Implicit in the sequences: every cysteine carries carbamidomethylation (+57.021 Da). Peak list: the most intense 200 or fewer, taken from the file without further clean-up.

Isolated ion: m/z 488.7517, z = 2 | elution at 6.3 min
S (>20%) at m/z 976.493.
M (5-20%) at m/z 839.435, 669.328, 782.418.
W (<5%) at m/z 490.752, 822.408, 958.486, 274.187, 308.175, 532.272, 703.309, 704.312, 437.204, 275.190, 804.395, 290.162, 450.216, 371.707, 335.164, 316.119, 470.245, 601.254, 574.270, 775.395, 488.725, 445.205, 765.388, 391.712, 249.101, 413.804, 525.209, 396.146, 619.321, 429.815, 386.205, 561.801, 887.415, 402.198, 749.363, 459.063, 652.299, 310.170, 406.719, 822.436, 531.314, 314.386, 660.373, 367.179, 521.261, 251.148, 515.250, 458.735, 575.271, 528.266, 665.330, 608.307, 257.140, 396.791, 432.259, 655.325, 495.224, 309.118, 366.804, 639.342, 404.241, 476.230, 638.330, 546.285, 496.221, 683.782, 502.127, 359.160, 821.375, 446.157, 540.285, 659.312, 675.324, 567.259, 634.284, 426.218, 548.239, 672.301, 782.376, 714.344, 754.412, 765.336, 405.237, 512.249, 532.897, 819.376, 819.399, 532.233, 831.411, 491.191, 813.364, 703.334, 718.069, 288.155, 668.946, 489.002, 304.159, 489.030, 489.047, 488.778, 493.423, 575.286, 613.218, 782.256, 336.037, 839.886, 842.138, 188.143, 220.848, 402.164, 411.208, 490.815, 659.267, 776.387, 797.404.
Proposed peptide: HGLHEEVR
Estimated confidence: very high, 99%
Modifications: none
Precursor mass error: +0.2 ppm
Intensity explained: 68%
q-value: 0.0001
From protein: Multifunctional fusion protein (secD, B2UL50)
Location: 779-786
Species: Akkermansia muciniphila
Order not fixed by the main ion series: V7-R8
Labelled peaks: 274.187 y2, 290.162 b3-H2O, 308.175 b3, 335.164 y5(2+), 386.205 y3-NH3, 391.712 y6(2+), 515.250 y4-NH3, 532.272 y4, 574.270 b5, 575.271 b5 iso1, 652.299 y5-NH3, 669.328 y5, 675.324 a6, 703.309 b6, 704.312 b6 iso1, 765.388 y6-NH3, 782.418 y6, 822.408 y7-NH3, 839.435 y7, 976.493 prec

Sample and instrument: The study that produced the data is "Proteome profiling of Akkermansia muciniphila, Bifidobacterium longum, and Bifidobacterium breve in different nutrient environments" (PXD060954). Derived from Akkermansia muciniphila ATCC BAA-835. Protease: trypsin. Acquisition instrument: timsTOF Pro.